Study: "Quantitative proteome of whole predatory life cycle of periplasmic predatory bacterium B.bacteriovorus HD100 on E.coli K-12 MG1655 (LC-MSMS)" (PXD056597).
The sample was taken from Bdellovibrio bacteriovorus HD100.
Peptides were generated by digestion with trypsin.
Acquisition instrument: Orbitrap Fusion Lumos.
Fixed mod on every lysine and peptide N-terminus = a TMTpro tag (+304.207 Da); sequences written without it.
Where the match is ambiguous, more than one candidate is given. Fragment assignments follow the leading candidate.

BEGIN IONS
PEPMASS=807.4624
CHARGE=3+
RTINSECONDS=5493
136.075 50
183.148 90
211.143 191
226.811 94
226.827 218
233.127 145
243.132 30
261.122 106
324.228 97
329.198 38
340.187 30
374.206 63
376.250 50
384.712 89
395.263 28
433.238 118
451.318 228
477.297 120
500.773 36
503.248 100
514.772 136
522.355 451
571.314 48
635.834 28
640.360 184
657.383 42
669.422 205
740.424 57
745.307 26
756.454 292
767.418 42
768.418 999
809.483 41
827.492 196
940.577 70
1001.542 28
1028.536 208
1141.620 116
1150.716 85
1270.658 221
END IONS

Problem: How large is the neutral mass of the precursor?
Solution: 2419.365 Da, i.e. (m/z − 1.00728) × 3.

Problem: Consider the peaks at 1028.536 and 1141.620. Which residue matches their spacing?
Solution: Peak-to-peak difference 113.084; matches leucine or isoleucine (L/I), residue mass 113.084.

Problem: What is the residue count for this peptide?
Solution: It contains 16 residues.

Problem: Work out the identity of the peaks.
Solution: y1 (451.318), y2 (522.355), y3 (669.422), y4 (756.454), y5 (827.492), y6 (940.577), y8 (1150.716), b1 (376.250), b2 (477.297), b3 (640.360), b4 (768.418), b6 (1028.536), b7 (1141.620), b8 (1270.658), y5-H2O (809.483), a4 (740.424), internal PL-CO (183.148), internal PL (211.143), internal PY-CO (233.127), internal IE (243.132), internal PY (261.122), internal PLL (324.228), internal IEP (340.187), internal PYI (374.206), internal PLLA (395.263), internal PYIE (503.248), imm Y (136.075)

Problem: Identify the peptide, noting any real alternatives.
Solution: ATYQPYIEPLLASFAK
Assignment confidence: 99%

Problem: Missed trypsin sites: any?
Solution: None were missed.

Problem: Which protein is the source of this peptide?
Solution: HTH lysR-type domain-containing protein (Bd3688, Q6MH68), residues 103 to 118.

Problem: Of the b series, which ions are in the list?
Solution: b1, b2, b3, b4, b6, b7 and b8.

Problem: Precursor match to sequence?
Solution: Referenced to the computed m/z of 807.4622, the error is +0.2 ppm.